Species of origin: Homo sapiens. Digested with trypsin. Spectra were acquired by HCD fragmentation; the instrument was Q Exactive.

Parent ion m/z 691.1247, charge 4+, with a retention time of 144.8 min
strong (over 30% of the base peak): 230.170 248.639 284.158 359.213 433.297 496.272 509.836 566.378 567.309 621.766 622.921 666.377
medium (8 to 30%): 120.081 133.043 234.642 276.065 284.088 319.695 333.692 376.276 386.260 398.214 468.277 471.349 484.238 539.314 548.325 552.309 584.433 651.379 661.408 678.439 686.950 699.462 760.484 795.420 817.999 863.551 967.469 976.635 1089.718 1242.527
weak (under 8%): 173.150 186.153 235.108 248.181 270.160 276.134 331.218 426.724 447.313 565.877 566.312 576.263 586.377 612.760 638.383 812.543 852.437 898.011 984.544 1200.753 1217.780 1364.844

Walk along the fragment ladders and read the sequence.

Neutral precursor mass: 2760.470 Da, from m/z 691.1247 at charge 4+.

y series, read from the C-terminus, starting from water plus a proton (19.018):
y1 376.276: +357.258 = K(+229.16)
y2 433.297: +57.021 = G
y3 548.325: +115.028 = D
y4 661.408: +113.083 = L/I
Subtracting the last y ion from MH+: 2100.07 = a stretch of undetermined residues

From the N-terminus, the b series, with one proton (1.007) as its origin:
b1 359.213: +358.206 = E with the terminal +229.16
b2 496.272: +137.059 = H
b3 567.309: +71.037 = A
b4 666.377: +99.068 = V
b5 795.420: +129.043 = E
b6 852.437: +57.017 = G
b7 967.469: +115.032 = D
b9 1242.527: +275.058 = perhaps C(+57.02) + D (order unknown)

Given the precursor mass, the b ion at 1242.527 and the y ion at 661.408 break bonds that are 858.55 apart: a stretch of undetermined residues

What the steps support is (tmt)-EHAVEGD{275.058}{858.55}LDGK(tmt); they leave the rest open. L is written for L/I.

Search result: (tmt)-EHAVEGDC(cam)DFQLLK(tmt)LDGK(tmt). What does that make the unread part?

275.058 = C(cam)D (calculated 275.058)
858.55 = FQLLK(tmt) (calculated 858.553)
Whole peptide: calculated 2760.473 Da, measured 2760.470.

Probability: 0.99
Fragment assignments:
ion	m/z
y1	376.28
y2	433.30
y3	548.33
y4	661.41
y5^2	509.84
y6^2	566.38
y7^2	622.92
y8^2	686.95
y9^2	760.48
y10^2	818.00
y11^2	898.01
b1	359.21
b2	496.27
b2^2	248.64
b3	567.31
b3^2	284.16
b4	666.38
b4^2	333.69
b5	795.42
b5^2	398.21
b6	852.44
b6^2	426.72
b7	967.47
b7^2	484.24
b9	1242.53
b9^2	621.77
y8-NH3^2	678.44
b9-H2O^2	612.76
a1	331.22
a2	468.28
a3	539.31
a4	638.38
internal DC(cam)	276.07
internal FQ	276.13
internal LK(tmt)	471.35
internal LLK(tmt)	584.43
internal K(tmt)LD	586.38
internal LK(tmt)LD	699.46
imm F	120.08
imm C(cam)	133.04
tag ion	230.17